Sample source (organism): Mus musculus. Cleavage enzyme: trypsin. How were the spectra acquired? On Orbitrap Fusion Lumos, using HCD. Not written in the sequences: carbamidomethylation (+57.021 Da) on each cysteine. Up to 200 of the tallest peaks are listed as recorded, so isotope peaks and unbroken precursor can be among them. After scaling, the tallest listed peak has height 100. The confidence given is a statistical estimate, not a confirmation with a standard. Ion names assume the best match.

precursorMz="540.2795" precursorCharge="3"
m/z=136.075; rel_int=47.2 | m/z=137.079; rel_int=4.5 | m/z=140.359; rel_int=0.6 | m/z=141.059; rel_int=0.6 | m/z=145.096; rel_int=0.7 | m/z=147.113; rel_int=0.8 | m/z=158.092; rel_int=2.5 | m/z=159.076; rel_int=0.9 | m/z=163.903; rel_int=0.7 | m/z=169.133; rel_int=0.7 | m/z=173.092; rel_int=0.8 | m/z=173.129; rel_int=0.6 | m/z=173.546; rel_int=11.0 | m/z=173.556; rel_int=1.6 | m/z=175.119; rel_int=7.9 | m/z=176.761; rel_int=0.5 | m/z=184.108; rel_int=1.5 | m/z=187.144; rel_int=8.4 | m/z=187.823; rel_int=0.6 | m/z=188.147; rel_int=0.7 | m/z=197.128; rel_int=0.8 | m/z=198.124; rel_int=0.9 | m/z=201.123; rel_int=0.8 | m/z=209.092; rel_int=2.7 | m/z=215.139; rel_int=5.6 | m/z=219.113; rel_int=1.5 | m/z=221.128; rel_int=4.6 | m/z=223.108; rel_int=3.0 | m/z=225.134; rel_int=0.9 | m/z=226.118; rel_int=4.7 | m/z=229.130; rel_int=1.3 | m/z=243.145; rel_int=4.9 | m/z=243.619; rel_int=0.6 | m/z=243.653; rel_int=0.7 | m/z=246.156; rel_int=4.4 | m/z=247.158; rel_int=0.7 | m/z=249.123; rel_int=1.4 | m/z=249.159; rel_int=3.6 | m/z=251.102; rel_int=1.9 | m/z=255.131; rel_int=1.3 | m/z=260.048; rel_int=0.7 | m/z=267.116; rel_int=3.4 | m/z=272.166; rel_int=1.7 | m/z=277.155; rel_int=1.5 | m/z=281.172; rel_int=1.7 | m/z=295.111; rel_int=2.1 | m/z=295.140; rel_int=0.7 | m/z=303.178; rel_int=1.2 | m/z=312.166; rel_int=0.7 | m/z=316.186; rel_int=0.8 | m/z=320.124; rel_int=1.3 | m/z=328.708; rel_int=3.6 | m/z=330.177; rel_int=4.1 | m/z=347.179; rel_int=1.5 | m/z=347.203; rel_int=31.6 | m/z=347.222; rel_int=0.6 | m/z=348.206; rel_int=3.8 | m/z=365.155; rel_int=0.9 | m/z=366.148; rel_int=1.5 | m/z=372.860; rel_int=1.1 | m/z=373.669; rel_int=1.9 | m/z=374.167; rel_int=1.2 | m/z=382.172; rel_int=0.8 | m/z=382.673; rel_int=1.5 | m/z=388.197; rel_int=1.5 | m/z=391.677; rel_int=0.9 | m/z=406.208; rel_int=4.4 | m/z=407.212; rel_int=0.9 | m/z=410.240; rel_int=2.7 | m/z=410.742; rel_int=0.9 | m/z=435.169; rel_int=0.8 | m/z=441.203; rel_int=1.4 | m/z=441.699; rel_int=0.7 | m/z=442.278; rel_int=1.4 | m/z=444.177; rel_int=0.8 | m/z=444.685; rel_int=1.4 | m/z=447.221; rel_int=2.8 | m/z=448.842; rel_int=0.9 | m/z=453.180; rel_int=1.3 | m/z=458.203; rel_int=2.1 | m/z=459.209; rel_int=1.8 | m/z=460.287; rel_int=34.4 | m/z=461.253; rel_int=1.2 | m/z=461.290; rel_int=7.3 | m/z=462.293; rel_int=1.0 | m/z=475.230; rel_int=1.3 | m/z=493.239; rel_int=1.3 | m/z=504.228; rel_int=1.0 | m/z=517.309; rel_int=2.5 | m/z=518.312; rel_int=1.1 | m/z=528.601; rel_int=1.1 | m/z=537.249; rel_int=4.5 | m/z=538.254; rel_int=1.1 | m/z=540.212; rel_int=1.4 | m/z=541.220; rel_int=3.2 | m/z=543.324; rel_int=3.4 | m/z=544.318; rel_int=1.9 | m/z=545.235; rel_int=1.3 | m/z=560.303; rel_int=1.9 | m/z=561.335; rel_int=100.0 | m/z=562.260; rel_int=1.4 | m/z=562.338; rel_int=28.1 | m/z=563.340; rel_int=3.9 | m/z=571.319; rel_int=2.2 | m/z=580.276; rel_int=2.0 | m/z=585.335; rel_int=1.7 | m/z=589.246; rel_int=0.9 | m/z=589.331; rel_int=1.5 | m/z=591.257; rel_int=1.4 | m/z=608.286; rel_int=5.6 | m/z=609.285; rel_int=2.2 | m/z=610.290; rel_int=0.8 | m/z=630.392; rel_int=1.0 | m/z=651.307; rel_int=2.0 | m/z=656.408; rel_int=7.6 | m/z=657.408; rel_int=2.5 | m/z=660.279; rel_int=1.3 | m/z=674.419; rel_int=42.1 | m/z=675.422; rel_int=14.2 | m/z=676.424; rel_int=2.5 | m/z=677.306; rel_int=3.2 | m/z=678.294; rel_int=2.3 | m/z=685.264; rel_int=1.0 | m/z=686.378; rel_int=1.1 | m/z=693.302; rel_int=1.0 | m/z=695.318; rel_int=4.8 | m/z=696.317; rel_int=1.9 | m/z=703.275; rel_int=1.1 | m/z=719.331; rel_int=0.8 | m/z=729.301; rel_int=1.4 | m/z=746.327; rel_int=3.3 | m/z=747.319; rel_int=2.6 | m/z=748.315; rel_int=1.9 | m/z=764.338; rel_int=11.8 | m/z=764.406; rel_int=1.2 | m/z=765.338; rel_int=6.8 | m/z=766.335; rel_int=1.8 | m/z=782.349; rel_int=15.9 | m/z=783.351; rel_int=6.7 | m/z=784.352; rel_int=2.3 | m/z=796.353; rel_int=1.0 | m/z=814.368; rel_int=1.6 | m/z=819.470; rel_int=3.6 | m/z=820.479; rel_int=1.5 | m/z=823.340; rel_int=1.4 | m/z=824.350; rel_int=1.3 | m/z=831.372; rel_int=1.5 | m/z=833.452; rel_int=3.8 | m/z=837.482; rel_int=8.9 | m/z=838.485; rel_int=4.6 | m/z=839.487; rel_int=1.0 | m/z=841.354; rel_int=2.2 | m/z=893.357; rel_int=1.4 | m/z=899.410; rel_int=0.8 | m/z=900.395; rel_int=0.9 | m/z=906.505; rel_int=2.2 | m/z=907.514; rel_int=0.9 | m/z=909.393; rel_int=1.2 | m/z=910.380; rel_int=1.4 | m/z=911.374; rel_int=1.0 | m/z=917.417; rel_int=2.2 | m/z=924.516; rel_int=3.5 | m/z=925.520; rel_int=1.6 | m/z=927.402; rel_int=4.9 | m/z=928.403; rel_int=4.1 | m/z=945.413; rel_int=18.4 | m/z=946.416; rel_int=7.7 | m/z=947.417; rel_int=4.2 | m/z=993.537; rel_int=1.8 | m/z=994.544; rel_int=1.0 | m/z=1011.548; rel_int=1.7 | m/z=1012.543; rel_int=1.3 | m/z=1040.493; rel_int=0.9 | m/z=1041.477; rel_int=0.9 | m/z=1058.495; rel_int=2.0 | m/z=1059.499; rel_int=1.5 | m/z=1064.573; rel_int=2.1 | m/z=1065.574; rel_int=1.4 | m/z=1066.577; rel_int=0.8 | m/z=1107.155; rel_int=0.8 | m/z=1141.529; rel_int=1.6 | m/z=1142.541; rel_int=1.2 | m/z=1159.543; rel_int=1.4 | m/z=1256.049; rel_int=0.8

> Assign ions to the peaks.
{"175.119": "y1 +R", "246.156": "y2 +A", "347.203": "y3 +T", "460.287": "y4 +L", "561.335": "y5 +T", "281.172": "y5^2", "674.419": "y6 +L", "837.482": "y7 +Y", "924.516": "y8 +S", "1011.548": "y9 +S", "243.145": "b2 +NK", "406.208": "b3 +Y", "537.249": "b4 +M", "608.286": "b5 +A", "695.318": "b6 +S", "782.349": "b7 +S", "391.677": "b7^2", "945.413": "b8 +Y", "1058.495": "b9 +L", "1159.543": "b10 +T", "580.276": "b10^2", "158.092": "y1-17", "229.130": "y2-17", "330.177": "y3-17", "442.278": "y4-18", "543.324": "y5-18", "272.166": "y5-18^2", "656.408": "y6-18", "328.708": "y6-18^2", "819.470": "y7-18", "410.240": "y7-18^2", "906.505": "y8-18", "993.537": "y9-18", "1064.573": "y10-18", "225.134": "b2-18", "226.118": "b2-17", "388.197": "b3-18", "591.257": "b5-17", "677.306": "b6-18", "678.294": "b6-17", "764.338": "b7-18", "382.673": "b7-18^2", "927.402": "b8-18", "1040.493": "b9-18", "1041.477": "b9-17", "1141.529": "b10-18", "917.417": "a8", "145.096": "int TA-28", "159.076": "int AS", "173.092": "int TA", "187.144": "int LT-28", "197.128": "int LT-18", "215.139": "int LT", "223.108": "int SY-28", "249.159": "int YL-28", "251.102": "int SY", "267.116": "int YM-28", "277.155": "int YL", "295.111": "int YM", "316.186": "int TLT", "366.148": "int YMA", "453.180": "int YMAS", "136.075": "Y immonium", "137.079": "Y immonium 13C", "188.147": "int LT-28 13C", "247.158": "y2 13C", "348.206": "y3 13C", "407.212": "b3 13C", "410.742": "y7-18^2 13C", "461.290": "y4 13C", "462.293": "y4 13C2", "538.254": "b4 13C", "562.338": "y5 13C", "563.340": "y5 13C2", "609.285": "b5 13C", "610.290": "b5 13C2", "657.408": "y6-18 13C", "675.422": "y6 13C", "676.424": "y6 13C2", "696.317": "b6 13C", "765.338": "b7-18 13C", "766.335": "b7-18 13C2", "783.351": "b7 13C", "784.352": "b7 13C2", "820.479": "y7-18 13C", "838.485": "y7 13C", "839.487": "y7 13C2", "907.514": "y8-18 13C", "925.520": "y8 13C", "928.403": "b8-18 13C", "946.416": "b8 13C", "947.417": "b8 13C2", "994.544": "y9-18 13C", "1059.499": "b9 13C", "1065.574": "y10-18 13C", "1066.577": "y10-18 13C2", "1142.541": "b10-18 13C"}

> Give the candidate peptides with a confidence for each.
- NKYMASSYLTLTAR, probability 99%

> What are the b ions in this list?
b2, b3, b4, b5, b6, b7, b8, b9 and b10.

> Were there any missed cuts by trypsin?
No cut occurred after K2, so the count is 1.

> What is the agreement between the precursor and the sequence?
The theoretical value, m/z 540.2801, yields a relative error of -1.1 ppm.

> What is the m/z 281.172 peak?
What appears at m/z 281.172 is y5^2, namely the last 5 residues (TLTAR), charge 2+.